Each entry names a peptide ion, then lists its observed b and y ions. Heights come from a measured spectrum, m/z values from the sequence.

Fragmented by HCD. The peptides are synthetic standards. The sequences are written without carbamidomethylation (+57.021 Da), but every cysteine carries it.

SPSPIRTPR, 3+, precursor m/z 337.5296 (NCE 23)
175.119;2 [y1]
185.092;13 [b2]
272.172;1 [y2]
370.232;32 [y6++]
413.748;100 [y7++]
418.735;7 [b8++]
462.275;60 [y8++]

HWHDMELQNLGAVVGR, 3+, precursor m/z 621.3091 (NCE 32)
175.119;6 [y1]
232.140;6 [y2]
288.619;9 [b4++]
324.146;9 [b2]
331.209;11 [y3]
354.140;8 [b5++]
418.661;36 [b6++]
430.277;14 [y4]
461.204;8 [b3]
475.203;20 [b7++]
501.314;13 [y5]
539.232;27 [b8++]
558.336;100 [y6]
576.231;11 [b4]
596.254;21 [b9++]
652.796;5 [b10++]
671.420;21 [y7]
707.272;7 [b5]
716.825;1 [b12++]
785.463;32 [y8]
836.314;24 [b6]
913.521;8 [y9]
949.398;18 [b7]
1026.605;2 [y10]
1077.457;5 [b8]
1191.500;5 [b9]

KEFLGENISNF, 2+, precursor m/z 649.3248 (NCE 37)
166.086;64 [y1]
258.145;28 [b2]
280.129;38 [y2]
367.161;9 [y3]
405.213;28 [b3]
518.297;38 [b4]
575.319;22 [b5]
704.361;53 [b6]
818.404;100 [b7]
931.488;21 [b8]
1018.520;11 [b9]
1132.563;5 [b10]

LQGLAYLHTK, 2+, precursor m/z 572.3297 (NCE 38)
147.113;37 [y1]
242.150;95 [b2]
248.160;49 [y2]
299.171;66 [b3]
366.706;5 [y6++]
385.219;100 [y3]
498.303;39 [y4]
661.367;33 [y5]
732.404;39 [y6]
845.488;5 [y7]
902.509;55 [y8]

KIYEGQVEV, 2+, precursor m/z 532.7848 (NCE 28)
118.086;36 [y1]
242.186;5 [b2]
247.129;14 [y2]
346.197;9 [y3]
360.190;12 [b6++]
405.250;8 [b3]
409.724;3 [b7++]
534.292;14 [b4]
591.314;6 [b5]
719.372;90 [b6]
818.441;100 [b7]
823.383;4 [y7]
947.483;58 [b8]

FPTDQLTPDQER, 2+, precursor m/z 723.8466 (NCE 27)
175.119;9 [y1]
245.128;18 [b2]
304.162;3 [y2]
346.176;11 [b3]
432.220;24 [y3]
461.203;19 [b4]
547.247;4 [y4]
589.262;15 [b5]
601.786;2 [y10++]
644.300;100 [y5]
650.312;89 [y11++]
702.346;21 [b6]
745.348;73 [y6]
803.393;12 [b7]
858.432;35 [y7]
986.490;21 [y8]
1015.473;6 [b9]
1101.517;23 [y9]
1202.565;33 [y10]
1272.574;1 [b11]
1299.618;3 [y11]

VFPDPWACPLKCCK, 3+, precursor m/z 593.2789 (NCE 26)
147.113;2 [y1]
247.144;15 [b2]
467.174;3 [y3]
518.740;2 [y8++]
595.269;2 [y4]
611.780;4 [y9++]
660.307;98 [y10++]
717.820;13 [y11++]
742.356;4 [b6]
766.346;100 [y12++]
805.406;7 [y6]
839.881;3 [y13++]
965.437;5 [y7]
1036.474;4 [y8]

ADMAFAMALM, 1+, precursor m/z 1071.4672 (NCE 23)
263.142;2 [y2]
318.112;1 [b3]
389.149;5 [b4]
465.220;4 [y4]
536.217;12 [b5]
607.254;35 [b6]
683.326;4 [y6]
738.295;48 [b7]
809.332;100 [b8]
922.416;68 [b9]

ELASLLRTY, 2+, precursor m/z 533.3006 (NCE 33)
182.081;5 [y1]
243.134;20 [b2]
283.129;5 [y2]
314.171;3 [b3]
333.203;2 [y5++]
401.203;2 [b4]
439.230;24 [y3]
552.314;67 [y4]
665.398;41 [y5]
752.430;75 [y6]
783.472;2 [b7]
823.467;100 [y7]
936.551;3 [y8]

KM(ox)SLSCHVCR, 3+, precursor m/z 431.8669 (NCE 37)
175.119;100 [y1]
286.142;31 [y4++]
335.150;65 [y2]
366.157;19 [y5++]
409.673;37 [y6++]
434.218;92 [y3]
466.215;18 [y7++]
509.731;16 [y8++]
571.277;72 [y4]
731.308;32 [y5]
818.340;68 [y6]
931.424;9 [y7]